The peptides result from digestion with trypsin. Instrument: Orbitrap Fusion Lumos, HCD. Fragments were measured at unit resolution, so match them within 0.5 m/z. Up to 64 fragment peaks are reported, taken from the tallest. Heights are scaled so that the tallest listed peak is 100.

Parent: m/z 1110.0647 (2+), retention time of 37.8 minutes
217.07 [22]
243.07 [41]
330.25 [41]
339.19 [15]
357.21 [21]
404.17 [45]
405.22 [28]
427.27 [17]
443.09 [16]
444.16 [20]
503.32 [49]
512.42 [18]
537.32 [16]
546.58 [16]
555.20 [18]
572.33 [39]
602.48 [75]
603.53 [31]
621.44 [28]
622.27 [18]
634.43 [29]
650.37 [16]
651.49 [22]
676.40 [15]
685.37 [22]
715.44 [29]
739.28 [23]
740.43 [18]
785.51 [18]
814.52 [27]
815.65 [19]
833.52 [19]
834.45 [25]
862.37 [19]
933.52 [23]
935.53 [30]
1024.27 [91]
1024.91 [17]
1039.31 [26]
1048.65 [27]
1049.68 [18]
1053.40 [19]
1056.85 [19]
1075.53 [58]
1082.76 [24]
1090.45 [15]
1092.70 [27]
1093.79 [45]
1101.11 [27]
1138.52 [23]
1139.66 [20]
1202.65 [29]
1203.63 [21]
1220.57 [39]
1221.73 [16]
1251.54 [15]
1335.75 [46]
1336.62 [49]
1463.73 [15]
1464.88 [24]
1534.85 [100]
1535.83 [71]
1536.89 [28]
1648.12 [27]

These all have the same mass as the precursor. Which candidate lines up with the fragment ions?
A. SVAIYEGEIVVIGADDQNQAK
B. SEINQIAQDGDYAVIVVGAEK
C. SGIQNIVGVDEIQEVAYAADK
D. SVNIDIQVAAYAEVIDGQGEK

B

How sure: confident, 99%
Marked peaks: 404.17 is y(4); 503.32 is y(5); 602.48 is y(6); 715.44 is y(7); 814.52 is y(8); 1048.65 is y(10); 1220.57 is y(12); 1335.75 is y(13); 1463.73 is y(14); 1534.85 is y(15); 217.07 is b(2); 330.25 is b(3); 444.16 is b(4); 572.33 is b(5); 685.37 is b(6); 1202.65 is y(12)-H2O; 427.27 is b(4)-NH3; 555.20 is b(5)-NH3; 1101.11 is parent-H2O^2+; 603.53 is y(6) isotope; 1049.68 is y(10) isotope; 1221.73 is y(12) isotope; 1535.83 is y(15) isotope